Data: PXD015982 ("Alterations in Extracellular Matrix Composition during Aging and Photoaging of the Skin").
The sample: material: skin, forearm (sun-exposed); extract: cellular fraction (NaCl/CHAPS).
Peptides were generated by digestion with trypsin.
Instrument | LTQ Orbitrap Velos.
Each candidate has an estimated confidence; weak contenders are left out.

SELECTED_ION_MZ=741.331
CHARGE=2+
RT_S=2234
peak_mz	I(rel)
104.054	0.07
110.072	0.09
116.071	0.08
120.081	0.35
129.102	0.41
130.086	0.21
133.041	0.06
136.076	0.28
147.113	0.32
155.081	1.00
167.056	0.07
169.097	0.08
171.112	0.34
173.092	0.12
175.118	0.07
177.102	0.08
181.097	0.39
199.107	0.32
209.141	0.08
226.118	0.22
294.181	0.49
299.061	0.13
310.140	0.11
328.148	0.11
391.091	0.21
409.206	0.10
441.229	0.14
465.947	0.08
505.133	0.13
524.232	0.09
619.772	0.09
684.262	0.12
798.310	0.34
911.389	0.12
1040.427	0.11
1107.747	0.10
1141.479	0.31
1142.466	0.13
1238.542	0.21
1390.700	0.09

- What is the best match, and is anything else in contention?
    ATAPTELNC[Carbamidomethyl]DDFK (99%)

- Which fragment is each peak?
  - b2-H2O, 155.081
- y2, 294.181
- y1-H2O, 129.102
- int. PT-H2O, 181.097
- imm(F), 120.081
- y6, 798.310
- int. PT-CO, 171.112
- int. PT, 199.107
- y1, 147.113
- y9, 1141.479
- b3-H2O, 226.118
- y1-NH3, 130.086
- y10, 1238.542
- int. C[Carbamidomethyl]DD, 391.091
- int. NC[Carbamidomethyl]DD, 505.133
- y7, 911.389
- b2, 173.092
- y5, 684.262
- int. PTE-H2O, 310.140
- y8, 1040.427
- int. PTE, 328.148
- y3, 409.206
- y4, 524.232
- y10 2+, 619.772
- int. AP, 169.097
- imm(C(cam)), 133.041

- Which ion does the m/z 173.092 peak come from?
  m/z 173.092: b2, the first 2 residues (AT), charge 1+.